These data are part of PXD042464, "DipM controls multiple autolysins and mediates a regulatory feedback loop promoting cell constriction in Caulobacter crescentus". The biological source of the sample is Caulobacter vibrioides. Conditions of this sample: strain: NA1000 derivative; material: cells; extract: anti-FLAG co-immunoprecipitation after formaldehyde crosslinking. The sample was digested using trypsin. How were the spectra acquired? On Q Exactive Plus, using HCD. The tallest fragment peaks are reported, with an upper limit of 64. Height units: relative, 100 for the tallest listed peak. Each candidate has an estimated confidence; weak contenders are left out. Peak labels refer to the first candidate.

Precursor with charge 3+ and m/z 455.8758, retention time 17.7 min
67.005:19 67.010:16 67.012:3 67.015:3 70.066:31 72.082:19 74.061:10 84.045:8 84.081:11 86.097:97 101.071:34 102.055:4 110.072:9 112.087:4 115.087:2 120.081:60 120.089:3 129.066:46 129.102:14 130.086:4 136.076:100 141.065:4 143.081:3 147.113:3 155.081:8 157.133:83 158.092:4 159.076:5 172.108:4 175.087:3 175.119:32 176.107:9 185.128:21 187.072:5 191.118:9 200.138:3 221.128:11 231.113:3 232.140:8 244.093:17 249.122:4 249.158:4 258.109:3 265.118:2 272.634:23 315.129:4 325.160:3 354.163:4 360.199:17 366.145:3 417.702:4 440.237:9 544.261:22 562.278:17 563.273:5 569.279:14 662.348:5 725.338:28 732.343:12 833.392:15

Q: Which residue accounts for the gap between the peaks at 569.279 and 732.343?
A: The gap is 163.064, which matches tyrosine (Y), residue mass 163.063.

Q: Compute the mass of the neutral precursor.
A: From (m/z − 1.00728) × 3 we get 1364.606 Da.

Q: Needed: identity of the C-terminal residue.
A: That is arginine (R).

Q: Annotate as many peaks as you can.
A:
m/z 175.119: y(1)+ +R
m/z 440.237: y(3)+ +QH
m/z 569.279: y(4)+ +E
m/z 732.343: y(5)+ +Y
m/z 833.392: y(6)+ +T
m/z 129.066: b(2)+ +AG
m/z 315.129: b(4)+ +AD
m/z 158.092: y(1)-NH3+
m/z 101.071: a(2)+
m/z 172.108: a(3)+
m/z 244.093: internal-GAD
m/z 258.109: internal-ADA
m/z 74.061: imm T
m/z 84.045: imm E-H2O
m/z 102.055: imm E
m/z 110.072: imm H
m/z 112.087: imm R-NH3
m/z 120.081: imm F
m/z 136.076: imm Y

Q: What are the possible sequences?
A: AGADAFTYEQHR (99%)